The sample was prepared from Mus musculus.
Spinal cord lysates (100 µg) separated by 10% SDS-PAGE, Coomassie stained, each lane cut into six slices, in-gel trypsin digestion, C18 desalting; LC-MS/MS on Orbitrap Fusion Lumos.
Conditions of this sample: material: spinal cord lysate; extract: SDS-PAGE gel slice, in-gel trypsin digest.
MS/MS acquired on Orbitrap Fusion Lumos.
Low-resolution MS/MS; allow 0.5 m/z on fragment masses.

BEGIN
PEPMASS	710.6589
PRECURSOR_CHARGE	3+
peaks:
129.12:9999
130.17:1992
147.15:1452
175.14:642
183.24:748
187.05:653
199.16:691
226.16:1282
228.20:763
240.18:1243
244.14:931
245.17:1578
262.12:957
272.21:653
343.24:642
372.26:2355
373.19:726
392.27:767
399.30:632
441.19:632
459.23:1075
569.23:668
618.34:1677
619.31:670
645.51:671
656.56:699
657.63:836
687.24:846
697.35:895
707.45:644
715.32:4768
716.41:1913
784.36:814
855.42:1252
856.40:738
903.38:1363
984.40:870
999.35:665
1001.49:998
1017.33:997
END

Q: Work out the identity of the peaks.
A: 147.15 [y1+] | 262.12 [y2+] | 618.34 [y6+] | 715.32 [y7+] | 228.20 [b2+] | 343.24 [b3+] | 129.12 [y1-H2O+] | 244.14 [y2-H2O+] | 245.17 [y2-NH3+] | 784.36 [y8-H3PO4+] | 855.42 [y9-H3PO4+] | 707.45 [y14-H3PO4++] | 903.38 [b8-NH3+] | 984.40 [y10-H3PO4+ or b18-NH3++] | 716.41 [y7+ M+1] | 856.40 [y9-H3PO4+ M+1]

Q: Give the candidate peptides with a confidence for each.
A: VKDEFTAEKEAS[Phospho]PPTSADK
Match confidence: 95%

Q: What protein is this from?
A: Microtubule-associated protein 2 (Map2, P20357), residues 927 to 945.

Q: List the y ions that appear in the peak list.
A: y1, y2, y6 and y7.